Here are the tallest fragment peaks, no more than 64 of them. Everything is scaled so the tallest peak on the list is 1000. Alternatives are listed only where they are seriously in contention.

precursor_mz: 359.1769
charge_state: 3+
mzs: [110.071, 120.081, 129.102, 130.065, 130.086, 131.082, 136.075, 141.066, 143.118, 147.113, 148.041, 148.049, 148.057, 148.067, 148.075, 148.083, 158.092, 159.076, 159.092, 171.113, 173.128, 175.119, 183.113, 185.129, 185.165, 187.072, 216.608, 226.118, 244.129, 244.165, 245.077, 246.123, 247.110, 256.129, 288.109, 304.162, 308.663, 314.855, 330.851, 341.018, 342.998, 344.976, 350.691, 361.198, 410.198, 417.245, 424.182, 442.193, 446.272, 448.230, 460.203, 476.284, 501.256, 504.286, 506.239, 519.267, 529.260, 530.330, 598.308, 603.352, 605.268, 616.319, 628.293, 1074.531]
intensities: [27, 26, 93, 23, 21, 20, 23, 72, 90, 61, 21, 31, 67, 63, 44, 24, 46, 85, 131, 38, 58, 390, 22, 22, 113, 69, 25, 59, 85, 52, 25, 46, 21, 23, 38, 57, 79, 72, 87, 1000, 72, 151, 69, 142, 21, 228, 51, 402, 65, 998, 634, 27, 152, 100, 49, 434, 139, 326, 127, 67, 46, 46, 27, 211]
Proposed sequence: KDESPASWR, 0.99
Mods: none; Mass error: -0.5 ppm; Bond coverage: 6 of 8; Stretches of unproven order: K1-D2, E3-S4
Fragment ions: {"y_1": 175.12, "y_2": 361.20, "y_3": 448.23, "y_4": 519.27, "y_5": 616.32, "y_5(2+)": 308.66, "b_2": 244.13, "b_4": 460.20, "b_6": 628.29, "y_1-NH3": 158.09, "y_4-H2O": 501.26, "y_5-H2O": 598.31, "b_2-H2O": 226.12, "b_4-H2O": 442.19, "internal-AS-CO": 131.08, "internal-AS-H2O": 141.07, "internal-AS": 159.08, "internal-DE": 245.08, "internal-SPA": 256.13, "Imm-W": 159.09}

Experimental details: Organism(s): Mus musculus. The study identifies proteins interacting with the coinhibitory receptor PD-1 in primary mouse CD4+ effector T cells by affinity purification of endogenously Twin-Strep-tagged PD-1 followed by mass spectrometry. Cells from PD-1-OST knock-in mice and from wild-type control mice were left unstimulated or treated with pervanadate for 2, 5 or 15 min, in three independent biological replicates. Short-term expanded CD4+ T cells were lysed in n-dodecyl-β-maltoside buffer. Affinity purification was on Strep-Tactin beads with D-biotin elution, then tryptic digestion. Analysis was on an Orbitrap Fusion Lumos using DDA HCD for the spectral library and SWATH-MS for quantification. Sample conditions: material: CD4+ effector T cells; extract: Strep-Tactin affinity purification of PD-1 complexes. Protease: trypsin. Data acquired on Orbitrap Fusion Lumos. Fragment peaks have been charge-reduced to 1+ wherever their charge could be determined.